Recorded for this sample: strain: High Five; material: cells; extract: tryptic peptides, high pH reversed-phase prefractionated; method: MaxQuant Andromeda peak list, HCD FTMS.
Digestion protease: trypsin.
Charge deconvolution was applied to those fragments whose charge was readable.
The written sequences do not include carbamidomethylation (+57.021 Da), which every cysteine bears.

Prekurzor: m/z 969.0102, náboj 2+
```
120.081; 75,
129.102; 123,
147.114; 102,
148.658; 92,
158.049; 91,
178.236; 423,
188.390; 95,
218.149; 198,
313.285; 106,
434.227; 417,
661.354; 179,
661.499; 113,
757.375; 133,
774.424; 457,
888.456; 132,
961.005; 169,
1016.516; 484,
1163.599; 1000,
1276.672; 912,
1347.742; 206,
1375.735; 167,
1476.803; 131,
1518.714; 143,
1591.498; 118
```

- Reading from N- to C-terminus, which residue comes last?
  Residue: lysine (K).

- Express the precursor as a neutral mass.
  Multiplying (m/z − 1.00728) by 2 gives a neutral mass of 1936.006 Da.

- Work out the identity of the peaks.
  y1+ 147.114 | y2+ 218.149 | y4+ 434.227 | y6+ 661.354 | b6+ 774.424 | b7+ 888.456 | b8+ 1016.516 | b9+ 1163.599 | b10+ 1276.672 | b11+ 1375.735 | y1-H2O+ 129.102 | b6-NH3+ 757.375 | a11+ 1347.742 | imm(F) 120.081

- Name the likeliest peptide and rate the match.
  RLEFLDNQFLVQSEAK, high, 99%

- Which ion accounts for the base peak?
  The ion at m/z 1163.599 is b9+, corresponding to the first 9 residues (RLEFLDNQF), charge 1+.